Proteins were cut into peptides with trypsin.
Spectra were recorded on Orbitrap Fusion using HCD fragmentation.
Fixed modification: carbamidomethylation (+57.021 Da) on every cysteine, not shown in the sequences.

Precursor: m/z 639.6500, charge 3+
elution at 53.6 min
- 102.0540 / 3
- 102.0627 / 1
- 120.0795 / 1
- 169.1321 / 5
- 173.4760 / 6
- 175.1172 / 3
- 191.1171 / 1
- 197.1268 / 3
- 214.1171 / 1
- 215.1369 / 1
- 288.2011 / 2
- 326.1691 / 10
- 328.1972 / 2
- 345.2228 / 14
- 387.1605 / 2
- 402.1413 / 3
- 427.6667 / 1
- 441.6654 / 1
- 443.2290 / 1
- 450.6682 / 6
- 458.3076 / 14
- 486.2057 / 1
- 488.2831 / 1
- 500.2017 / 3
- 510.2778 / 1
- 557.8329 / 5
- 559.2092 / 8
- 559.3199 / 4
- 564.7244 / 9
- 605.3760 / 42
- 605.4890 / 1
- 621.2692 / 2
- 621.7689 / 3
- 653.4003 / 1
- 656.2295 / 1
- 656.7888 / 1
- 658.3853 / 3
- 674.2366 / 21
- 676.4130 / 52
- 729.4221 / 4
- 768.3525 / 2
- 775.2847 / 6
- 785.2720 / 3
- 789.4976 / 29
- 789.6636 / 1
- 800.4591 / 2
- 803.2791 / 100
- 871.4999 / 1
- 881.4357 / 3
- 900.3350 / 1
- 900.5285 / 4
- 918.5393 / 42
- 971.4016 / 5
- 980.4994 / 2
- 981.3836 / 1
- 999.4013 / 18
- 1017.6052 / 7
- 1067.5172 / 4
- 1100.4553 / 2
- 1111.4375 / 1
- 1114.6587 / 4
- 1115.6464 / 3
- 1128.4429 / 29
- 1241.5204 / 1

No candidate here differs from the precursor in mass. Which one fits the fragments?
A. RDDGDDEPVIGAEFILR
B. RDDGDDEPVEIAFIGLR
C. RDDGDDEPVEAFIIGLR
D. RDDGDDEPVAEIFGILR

B, which is RDDGDDEPVEIAFIGLR.

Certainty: 0.99
Fragment ions:
175.1172 y1
288.2011 y2
345.2228 y3
458.3076 y4
605.3760 y5
676.4130 y6
789.4976 y7
918.5393 y8
1017.6052 y9
1114.6587 y10
557.8329 y10 2+
387.1605 b3
559.2092 b5
674.2366 b6
803.2791 b7
402.1413 b7 2+
900.3350 b8
450.6682 b8 2+
999.4013 b9
500.2017 b9 2+
1128.4429 b10
564.7244 b10 2+
1241.5204 b11
621.2692 b11 2+
656.7888 b12 2+
328.1972 y3-NH3
900.5285 y8-H2O
656.2295 b6-H2O
785.2720 b7-H2O
441.6654 b8-H2O 2+
981.3836 b9-H2O
775.2847 a7
971.4016 a9
169.1321 int(PV-CO)
197.1268 int(PV)
326.1691 int(EPV)
102.0540 immonium E
120.0795 immonium F
621.7689 b11 2+ isotope
Probable co-eluting peptide: LGANAILGVSM(ox)AAAVAAAAQK [z=3] - y5 488.2831, y6 559.3199, b7 653.4003, y7 658.3853, y8 729.4221, y9 800.4591, y10 871.4999